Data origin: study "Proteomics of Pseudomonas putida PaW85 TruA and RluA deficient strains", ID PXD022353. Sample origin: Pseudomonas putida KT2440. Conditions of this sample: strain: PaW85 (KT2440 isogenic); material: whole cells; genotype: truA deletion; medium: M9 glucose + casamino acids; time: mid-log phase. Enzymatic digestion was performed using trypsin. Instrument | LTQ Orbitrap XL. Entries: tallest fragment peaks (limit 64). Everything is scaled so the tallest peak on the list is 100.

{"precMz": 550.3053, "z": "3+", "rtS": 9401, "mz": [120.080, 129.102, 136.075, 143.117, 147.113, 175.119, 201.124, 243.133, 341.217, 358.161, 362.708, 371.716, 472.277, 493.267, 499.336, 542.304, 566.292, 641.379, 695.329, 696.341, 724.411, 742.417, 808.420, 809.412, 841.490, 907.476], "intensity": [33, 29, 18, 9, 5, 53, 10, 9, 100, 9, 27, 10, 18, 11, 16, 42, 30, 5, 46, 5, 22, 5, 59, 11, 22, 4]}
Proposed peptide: RLGSQVTVIEYLDR
Estimated confidence: 99%
Not ruled out: none in contention
Formula: C72H121N21O23 | Theoretical neutral mass: 1647.8944 Da | Precursor error: -0.2 ppm | Cleavages seen: 7 of 13 | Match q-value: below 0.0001
Fragment matches:
808.42	y6
175.12	y1
695.33	y5
542.30	b5
566.29	y4
362.71	b7-H2O²⁺
841.49	b8
724.41	b7-H2O
136.08	immonium Y
371.72	b7²⁺
201.12	int(VT)
243.13	int(IE)
641.38	b6
742.42	b7
907.48	y7